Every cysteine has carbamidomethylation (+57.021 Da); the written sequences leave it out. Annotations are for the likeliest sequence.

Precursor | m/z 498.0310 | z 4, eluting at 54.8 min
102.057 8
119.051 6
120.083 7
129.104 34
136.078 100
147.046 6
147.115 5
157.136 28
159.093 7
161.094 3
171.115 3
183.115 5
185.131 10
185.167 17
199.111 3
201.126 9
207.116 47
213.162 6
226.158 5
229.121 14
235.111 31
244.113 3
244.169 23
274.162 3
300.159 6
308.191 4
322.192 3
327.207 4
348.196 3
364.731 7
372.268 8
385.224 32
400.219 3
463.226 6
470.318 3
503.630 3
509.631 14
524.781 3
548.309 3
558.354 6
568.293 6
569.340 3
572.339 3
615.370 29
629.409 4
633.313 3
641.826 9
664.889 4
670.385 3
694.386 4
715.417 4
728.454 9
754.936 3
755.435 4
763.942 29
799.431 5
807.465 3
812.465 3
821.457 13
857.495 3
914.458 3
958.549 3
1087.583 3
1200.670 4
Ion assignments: 147.115 = y1; 244.169 = y2; 372.268 = y3; 615.370 = y5; 308.191 = y5++; 728.454 = y6; 364.731 = y6++; 857.495 = y7; 958.549 = y8; 1087.583 = y9; 1200.670 = y10; 664.889 = y11++; 715.417 = y12++; 763.942 = y13++; 509.631 = y13+++; 821.457 = y14++; 235.111 = b2; 348.196 = b3; 463.226 = b4; 129.104 = y1-H2O; 226.158 = y2-H2O; 754.936 = y13-H2O++; 755.435 = y13-NH3++; 207.116 = a2; 157.136 = internal AI-CO; 171.115 = internal LG; 185.131 = internal AI; 199.111 = internal PT; 201.126 = internal ID-CO; 229.121 = internal ID; 244.113 = internal GW; 300.159 = internal AID; 327.207 = internal PTK; 569.340 = internal PTKLE; 670.385 = internal PTKLET; 102.057 = E immonium; 136.078 = Y immonium; 159.093 = W immonium
Candidates, best first:
1. YAIDPTKLETELGWKPK | 99%
Chemical formula: C93H145N21O27; Order not fixed by the main ion series: Y1-A2, G13-W14

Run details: Digested with trypsin. The instrument was Q Exactive HF-X, and the fragmentation method was HCD.